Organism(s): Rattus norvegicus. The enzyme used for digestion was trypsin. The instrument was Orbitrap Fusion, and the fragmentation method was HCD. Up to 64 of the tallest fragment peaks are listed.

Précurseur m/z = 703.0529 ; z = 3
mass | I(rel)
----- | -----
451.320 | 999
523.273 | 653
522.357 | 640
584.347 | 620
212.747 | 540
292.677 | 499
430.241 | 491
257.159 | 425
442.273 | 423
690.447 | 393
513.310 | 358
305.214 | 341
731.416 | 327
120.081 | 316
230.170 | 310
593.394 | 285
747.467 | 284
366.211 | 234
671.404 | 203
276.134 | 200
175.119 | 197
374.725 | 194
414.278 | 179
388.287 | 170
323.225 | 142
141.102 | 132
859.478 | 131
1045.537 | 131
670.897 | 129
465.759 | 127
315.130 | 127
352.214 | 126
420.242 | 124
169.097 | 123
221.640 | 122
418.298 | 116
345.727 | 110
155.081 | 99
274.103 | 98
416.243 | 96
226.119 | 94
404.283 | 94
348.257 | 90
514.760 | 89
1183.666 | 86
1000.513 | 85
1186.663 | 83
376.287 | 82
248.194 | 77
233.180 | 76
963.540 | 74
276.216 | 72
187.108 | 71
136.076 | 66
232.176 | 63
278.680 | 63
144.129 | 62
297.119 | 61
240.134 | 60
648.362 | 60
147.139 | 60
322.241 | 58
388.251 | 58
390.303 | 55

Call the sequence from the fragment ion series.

With m/z 703.0529 and charge 3+, the precursor has a neutral mass of 2106.137 Da.

y series | from C-terminus | start H2O + H+ (19.018):
y1 451.320: +432.302 = K(+304.21)
y2 522.357: +71.037 = A
y3 593.394: +71.037 = A
y4 690.447: +97.053 = P
y5 747.467: +57.020 = G
y7 963.540: +216.073 = tentatively D + T, or E + S, order unknown
Beyond the last y ion, up to the whole peptide (MH+): 1143.60 = a gap, left open

b series | from N-terminus | start H+ (1.007):
b1 442.273: +441.266 = H with the terminal +304.21
b2 513.310: +71.037 = A
b3 584.347: +71.037 = A
b4 731.416: +147.069 = F
b5 859.478: +128.062 = Q
b7 1045.537: +186.059 = tentatively A + D, or E + G, order unknown

Joining the ladders at b 1045.537 and y 963.540: 99.07 = V

Partial sequence: (tmtpro)-HAAFQ{186.059}V{216.073}GPAAK(tmtpro).

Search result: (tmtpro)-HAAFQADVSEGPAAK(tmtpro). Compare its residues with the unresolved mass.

AD weighs 186.064, for the gap of 186.059.
SE weighs 216.075, for the gap of 216.073.
Calculated mass 2106.135 Da; observed 2106.137 Da.

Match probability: 0.99
Ions assigned: immonium F = 120.08; int. PA-CO = 141.10; int. GP = 155.08; int. PA = 169.10; int. VS = 187.11; b1^2 = 221.64; int. GPA = 226.12; int. PAA = 240.13; b2^2 = 257.16; int. SEG = 274.10; int. FQ = 276.13; b3^2 = 292.68; cleaved tag = 305.21; int. QAD = 315.13; y4^2 = 345.73; b4^2 = 366.21; a1 = 414.28; b5^2 = 430.24; b1 = 442.27; y1 = 451.32; b6^2 = 465.76; b2 = 513.31; b7-NH3^2 = 514.76; y2 = 522.36; b7^2 = 523.27; b3 = 584.35; y3 = 593.39; y4 = 690.45; b4 = 731.42; y5 = 747.47; b5 = 859.48; y7 = 963.54; b7 = 1045.54